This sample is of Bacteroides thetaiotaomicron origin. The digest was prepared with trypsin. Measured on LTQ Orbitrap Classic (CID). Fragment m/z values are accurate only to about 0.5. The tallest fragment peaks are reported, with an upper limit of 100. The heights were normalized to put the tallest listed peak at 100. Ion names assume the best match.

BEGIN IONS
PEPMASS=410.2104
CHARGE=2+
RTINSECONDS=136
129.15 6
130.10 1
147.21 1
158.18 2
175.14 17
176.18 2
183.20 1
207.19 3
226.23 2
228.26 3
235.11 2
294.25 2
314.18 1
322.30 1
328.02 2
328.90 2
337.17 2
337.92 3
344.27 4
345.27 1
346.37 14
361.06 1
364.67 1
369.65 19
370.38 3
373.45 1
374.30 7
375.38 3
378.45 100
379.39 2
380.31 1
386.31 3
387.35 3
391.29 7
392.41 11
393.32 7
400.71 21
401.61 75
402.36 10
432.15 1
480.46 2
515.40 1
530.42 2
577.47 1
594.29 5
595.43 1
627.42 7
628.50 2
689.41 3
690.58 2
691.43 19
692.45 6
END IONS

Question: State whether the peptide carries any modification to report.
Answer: Yes, the peptide is modified: oxidation on M6.

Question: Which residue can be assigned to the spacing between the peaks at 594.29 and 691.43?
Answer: Subtraction gives 97.14, which matches the residue mass of proline (P) (97.05).

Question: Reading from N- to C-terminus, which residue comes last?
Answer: R, arginine.

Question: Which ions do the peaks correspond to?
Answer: prec-H2O^2 = 401.61, y6 = 691.43, y1 = 175.14, y6^2 = 346.37, b6-H2O = 627.42, y6 M+1 = 692.45, y5 = 594.29, y1-NH3 = 158.18, b2 = 226.23, b6-H2O M+1 = 628.50, y5 M+1 = 595.43

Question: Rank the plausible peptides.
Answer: KPNSAM[Oxidation]R (confident, 99%)

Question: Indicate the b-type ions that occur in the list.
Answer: b2.